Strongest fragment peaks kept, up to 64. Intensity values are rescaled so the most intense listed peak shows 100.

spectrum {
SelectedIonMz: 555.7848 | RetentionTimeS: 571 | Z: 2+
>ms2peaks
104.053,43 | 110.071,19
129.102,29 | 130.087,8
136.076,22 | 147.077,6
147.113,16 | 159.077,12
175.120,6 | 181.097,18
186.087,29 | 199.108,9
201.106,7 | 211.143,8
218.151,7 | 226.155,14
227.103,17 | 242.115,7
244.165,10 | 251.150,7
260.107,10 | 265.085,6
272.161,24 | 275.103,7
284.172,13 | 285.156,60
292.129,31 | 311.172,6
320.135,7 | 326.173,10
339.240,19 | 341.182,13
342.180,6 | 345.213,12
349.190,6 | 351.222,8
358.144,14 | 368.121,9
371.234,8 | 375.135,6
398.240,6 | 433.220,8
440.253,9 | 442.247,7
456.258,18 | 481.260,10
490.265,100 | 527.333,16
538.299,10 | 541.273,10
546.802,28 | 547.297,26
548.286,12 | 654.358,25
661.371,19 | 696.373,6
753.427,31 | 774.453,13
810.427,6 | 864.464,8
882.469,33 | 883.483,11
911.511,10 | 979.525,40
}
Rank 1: MPEVIQEHK (99%)
Molecular formula: C48H79N13O15S | Calculated monoisotopic mass: 1109.5539 Da | Precursor mass error: +1.0 ppm | Bond coverage: 7 of 8 | Protein: Redox-sensing transcriptional repressor Rex (rex, A0A1M6L7M0) | Residues: 137-145 | Precursor neutral mass: 1109.555 Da | Order taken from the database: Q6-E7
Peak annotations:
- 147.113: y(1) +K
- 284.172: y(2) +H
- 541.273: y(4) +QE
- 654.358: y(5) +I
- 753.427: y(6) +V
- 882.469: y(7) +E
- 979.525: y(8) +P
- 490.265: y(8)^2
- 358.144: b(3) +MPE
- 129.102: y(1)-H2O
- 130.087: y(1)-NH3
- 864.464: y(7)-H2O
- 433.220: y(7)-NH3^2
- 481.260: y(8)-H2O^2
- 201.106: a(2)
- 326.173: int PEV
- 104.053: imm. M
- 110.071: imm. H

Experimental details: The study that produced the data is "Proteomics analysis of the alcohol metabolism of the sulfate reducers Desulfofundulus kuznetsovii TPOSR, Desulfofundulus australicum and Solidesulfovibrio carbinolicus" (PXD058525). Conditions of this sample: organism: Desulfofundulus kuznetsovii; strain: TPOSR; material: cells; genotype: wild type; treatment: electron donor: lactate (control); dose: 20 mM; time: mid-exponential phase; setting: 55 °C. Cleaved with trypsin. Data were collected with HCD fragmentation on Orbitrap Exploris 480.